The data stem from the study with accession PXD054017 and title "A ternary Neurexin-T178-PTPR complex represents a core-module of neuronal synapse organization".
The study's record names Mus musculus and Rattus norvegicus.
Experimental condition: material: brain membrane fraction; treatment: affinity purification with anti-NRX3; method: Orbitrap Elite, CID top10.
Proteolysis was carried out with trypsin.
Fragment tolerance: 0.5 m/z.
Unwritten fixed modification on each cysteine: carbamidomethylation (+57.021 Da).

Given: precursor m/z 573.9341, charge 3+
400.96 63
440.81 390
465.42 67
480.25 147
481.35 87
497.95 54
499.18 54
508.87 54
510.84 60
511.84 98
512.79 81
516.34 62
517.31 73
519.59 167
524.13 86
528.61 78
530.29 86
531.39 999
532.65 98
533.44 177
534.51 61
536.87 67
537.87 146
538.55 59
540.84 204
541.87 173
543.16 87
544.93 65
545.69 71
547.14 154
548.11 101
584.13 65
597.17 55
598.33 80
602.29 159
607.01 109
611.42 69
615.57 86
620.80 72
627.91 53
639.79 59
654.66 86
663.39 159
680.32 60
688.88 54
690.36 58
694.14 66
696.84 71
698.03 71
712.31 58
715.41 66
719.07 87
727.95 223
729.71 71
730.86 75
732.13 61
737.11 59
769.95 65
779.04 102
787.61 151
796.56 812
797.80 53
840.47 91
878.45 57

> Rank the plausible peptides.
KHESDQDERDYGLK, 0.99

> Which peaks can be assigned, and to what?
y7++ (440.81), y4 (480.25), y13+++ (531.39), b5 (597.17), y11++ (663.39), y12++ (727.95), b13++ or y13-H2O++ (787.61), y13++ (796.56), b7 (840.47)